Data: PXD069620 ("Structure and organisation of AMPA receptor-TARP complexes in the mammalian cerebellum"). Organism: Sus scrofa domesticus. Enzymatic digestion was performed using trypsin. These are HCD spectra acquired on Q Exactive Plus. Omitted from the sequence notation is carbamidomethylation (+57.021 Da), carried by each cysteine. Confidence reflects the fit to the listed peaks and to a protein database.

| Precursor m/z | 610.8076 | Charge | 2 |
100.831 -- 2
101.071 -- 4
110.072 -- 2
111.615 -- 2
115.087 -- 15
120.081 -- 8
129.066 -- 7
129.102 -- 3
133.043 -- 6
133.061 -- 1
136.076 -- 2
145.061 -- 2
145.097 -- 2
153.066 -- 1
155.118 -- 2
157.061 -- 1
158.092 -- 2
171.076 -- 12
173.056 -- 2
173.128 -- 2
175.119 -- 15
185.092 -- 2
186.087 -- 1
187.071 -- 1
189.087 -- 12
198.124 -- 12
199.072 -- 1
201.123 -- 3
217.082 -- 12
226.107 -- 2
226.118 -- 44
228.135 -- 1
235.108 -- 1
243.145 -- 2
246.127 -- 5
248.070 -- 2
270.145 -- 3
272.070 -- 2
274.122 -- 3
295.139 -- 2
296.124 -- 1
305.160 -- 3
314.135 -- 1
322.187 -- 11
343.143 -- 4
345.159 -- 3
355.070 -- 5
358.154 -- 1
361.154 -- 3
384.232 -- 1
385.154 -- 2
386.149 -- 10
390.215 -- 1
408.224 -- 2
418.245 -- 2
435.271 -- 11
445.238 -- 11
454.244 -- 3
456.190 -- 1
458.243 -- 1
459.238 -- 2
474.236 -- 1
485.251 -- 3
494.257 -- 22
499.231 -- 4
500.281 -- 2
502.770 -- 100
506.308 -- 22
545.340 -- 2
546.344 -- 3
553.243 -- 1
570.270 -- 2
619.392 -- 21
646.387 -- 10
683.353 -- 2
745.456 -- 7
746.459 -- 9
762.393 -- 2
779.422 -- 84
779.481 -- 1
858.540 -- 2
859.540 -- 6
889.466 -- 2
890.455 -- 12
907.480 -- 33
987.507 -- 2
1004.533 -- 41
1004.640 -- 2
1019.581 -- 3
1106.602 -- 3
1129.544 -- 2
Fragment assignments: y1 = 175.119, y2 = 322.187, y3 = 435.271, y4 = 506.308, y5 = 619.392, y6 = 779.422, y6 2+ = 390.215, y7 = 907.480, y7 2+ = 454.244, y8 = 1004.533, y8 2+ = 502.770, b2 = 217.082, b3 = 314.135, y1-NH3 = 158.092, y2-NH3 = 305.160, y3-NH3 = 418.245, y6-NH3 = 762.393, y7-NH3 = 890.455, y8-NH3 = 987.507, y8-NH3 2+ = 494.257, b2-H2O = 199.072, b3-H2O = 296.124, a2 = 189.087, int PQ-CO = 198.124, int PQ = 226.118, int CL-CO = 246.127, int CL = 274.122, int CLA = 345.159, int PQC = 386.149, int CLAL = 458.243, int PQCL = 499.231, int PQCLA = 570.270, int PQCLAL = 683.353, immonium Q = 101.071, immonium F = 120.081, immonium C(cam) = 133.043
Best match: TDPQCLALFR (prob. 0.99)
Modified residues: only the fixed ones
Formula: C53H85N15O16S
Calculated monoisotopic mass: 1219.6019 Da
Explained intensity: 75%
Bonds covered: 8 of 9
Neutral mass: 1219.601 Da